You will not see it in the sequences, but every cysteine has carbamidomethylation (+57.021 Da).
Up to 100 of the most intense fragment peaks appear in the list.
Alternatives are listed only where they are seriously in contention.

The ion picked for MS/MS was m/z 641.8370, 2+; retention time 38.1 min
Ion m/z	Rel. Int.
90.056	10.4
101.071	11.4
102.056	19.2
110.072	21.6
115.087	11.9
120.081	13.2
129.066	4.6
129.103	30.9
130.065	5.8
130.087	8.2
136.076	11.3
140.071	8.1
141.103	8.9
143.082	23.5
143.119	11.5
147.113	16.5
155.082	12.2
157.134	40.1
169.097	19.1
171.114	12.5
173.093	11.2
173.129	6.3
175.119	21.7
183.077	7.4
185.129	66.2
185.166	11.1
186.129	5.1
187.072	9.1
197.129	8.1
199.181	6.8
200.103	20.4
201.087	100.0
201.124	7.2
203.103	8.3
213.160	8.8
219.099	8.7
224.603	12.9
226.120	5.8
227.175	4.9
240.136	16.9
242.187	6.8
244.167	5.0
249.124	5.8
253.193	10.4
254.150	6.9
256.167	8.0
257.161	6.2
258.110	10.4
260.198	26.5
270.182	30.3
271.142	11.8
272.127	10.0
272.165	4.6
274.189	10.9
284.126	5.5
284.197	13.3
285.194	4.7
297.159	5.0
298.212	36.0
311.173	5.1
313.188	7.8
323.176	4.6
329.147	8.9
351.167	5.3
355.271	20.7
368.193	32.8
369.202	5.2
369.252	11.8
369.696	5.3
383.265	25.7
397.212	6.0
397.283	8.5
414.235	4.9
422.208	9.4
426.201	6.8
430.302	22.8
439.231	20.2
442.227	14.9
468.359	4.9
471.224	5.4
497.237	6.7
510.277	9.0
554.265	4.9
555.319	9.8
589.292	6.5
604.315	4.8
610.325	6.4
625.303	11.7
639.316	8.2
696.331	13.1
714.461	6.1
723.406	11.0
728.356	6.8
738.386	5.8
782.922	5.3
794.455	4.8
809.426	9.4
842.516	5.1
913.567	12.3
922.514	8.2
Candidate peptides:
1. ALIAGEPAAQAAEA	confident, 99%
Mods: none
Molecular formula: C55H91N15O20
Theoretical neutral mass: 1281.6565 Da
Cleavages seen: 9 of 13
Labelled peaks: y1 (90.06) | y2 (219.10) | y8 (728.36) | b2 (185.13) | b3 (298.21) | b4 (369.25) | b6 (555.32) | b8 (723.41) | b9 (794.46) | b10 (922.51) | y2-H2O (201.09) | y3-H2O (272.13) | y5-H2O (471.22) | a2 (157.13) | int(PAA) (240.14) | int(AGE) (258.11) | int(AAQ) (271.14) | int(GEP) (284.13) | int(PAAQ) (368.19) | int(PAAQA) (439.23) | imm. Q (101.07) | imm. E (102.06)

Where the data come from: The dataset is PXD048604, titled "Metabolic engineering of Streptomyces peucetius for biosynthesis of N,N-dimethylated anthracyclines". The origin of the sample is Streptomyces peucetius subsp. caesius. The sample was digested using trypsin. The instrument in this experiment was Q Exactive HF; ions were fragmented by HCD.